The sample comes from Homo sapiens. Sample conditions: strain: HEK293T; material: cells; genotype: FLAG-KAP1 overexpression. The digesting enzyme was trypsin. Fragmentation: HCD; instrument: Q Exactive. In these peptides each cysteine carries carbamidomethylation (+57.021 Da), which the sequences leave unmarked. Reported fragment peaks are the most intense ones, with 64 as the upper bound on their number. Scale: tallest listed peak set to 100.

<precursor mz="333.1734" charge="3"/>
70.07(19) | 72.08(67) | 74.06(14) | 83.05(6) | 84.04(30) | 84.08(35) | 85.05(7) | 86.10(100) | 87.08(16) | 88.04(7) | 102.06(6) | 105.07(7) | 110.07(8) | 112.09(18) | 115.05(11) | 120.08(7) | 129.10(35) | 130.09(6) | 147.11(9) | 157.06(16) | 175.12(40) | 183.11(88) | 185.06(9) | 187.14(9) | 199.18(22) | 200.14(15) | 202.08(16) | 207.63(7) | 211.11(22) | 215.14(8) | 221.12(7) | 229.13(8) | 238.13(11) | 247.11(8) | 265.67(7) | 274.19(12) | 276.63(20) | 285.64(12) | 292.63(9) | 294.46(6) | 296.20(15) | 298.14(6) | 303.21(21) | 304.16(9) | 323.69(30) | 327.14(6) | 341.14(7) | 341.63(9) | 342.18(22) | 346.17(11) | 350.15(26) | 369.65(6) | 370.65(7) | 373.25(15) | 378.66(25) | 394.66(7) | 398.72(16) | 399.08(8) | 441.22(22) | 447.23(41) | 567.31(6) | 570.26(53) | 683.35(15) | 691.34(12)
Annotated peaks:
  175.12 y1 +R
  304.16 y2 +E
  441.22 y3 +H
  221.12 y3++
  570.26 y4 +E
  285.64 y4++
  683.35 y5 +I
  342.18 y5++
  398.72 y6++ +L
  202.08 b2 +SN
  276.63 y4-H2O++
  447.23 y7-NH3++
  185.06 b2-NH3
  298.14 b3-NH3
  84.04 immonium E-H2O
  86.10 immonium L/I
  102.06 immonium E
  110.07 immonium H
  112.09 immonium R-NH3
What it could be:
- SNLIEHER (confident, 99%)
PTMs: none
Molecular formula: C41H68N14O15
Calculated monoisotopic mass: 996.4989 Da
Protein match: Zinc finger protein 568 (ZNF568, Q3ZCX4)
Order not fixed by the main ion series: S1-N2